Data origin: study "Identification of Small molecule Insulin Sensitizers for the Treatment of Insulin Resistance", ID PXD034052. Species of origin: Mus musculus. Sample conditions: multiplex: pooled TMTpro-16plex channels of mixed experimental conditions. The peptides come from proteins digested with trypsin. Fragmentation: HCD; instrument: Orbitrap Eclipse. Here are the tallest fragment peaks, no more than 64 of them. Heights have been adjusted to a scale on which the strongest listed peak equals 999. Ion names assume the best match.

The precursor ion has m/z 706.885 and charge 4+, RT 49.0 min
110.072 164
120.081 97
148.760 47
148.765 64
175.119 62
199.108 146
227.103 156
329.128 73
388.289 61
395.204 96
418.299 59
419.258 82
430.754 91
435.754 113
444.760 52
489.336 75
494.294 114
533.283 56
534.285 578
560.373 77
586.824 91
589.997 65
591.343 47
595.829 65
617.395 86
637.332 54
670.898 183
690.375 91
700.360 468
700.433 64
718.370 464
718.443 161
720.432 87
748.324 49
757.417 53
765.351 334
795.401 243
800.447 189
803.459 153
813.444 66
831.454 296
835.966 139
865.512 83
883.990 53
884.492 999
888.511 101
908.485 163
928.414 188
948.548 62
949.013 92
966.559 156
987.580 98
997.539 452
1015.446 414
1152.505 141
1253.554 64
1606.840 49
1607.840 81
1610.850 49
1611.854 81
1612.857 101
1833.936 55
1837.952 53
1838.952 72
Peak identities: 175.119 -> y_1 +R; 395.204 -> y_3 +GY; 637.332 -> y_5 +LE; 795.401 -> y_7 +SA; 908.485 -> y_8 +I; 670.898 -> y_9^2+ +K[+304.2071]; 720.432 -> y_10^2+ +V; 800.447 -> y_11^2+ +C[+57.0215]; 835.966 -> y_12^2+ +A; 884.492 -> y_13^2+ +P; 589.997 -> y_13^3+; 949.013 -> y_14^2+ +E; 997.539 -> y_15^2+ +P; 419.258 -> b_1 +[+304.2071]-N; 534.285 -> b_2 +D; 718.370 -> b_4 +PS; 831.454 -> b_5 +L; 700.360 -> b_4-H2O; 813.444 -> b_5-H2O; 690.375 -> a_4; 803.459 -> a_5; 199.108 -> internal-PE-CO; 227.103 -> internal-PE; 329.128 -> internal-PAC[+57.0215]
Assignment: [+304.2071]-NDPSLPEPAC[+57.0215]VK[+304.2071]ISALEGYR
Match probability: 99%
Chemical formula: C112[13C]14H204N28[15N]4O38S
Bond coverage: 15 of 19
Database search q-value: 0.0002
From protein: Asparagine--tRNA ligase, cytoplasmic (Nars1, Q8BP47)
Taxon: Mus musculus
Residues the ladder does not order: P3-S4, S14-A15, L16-E17, G18-Y19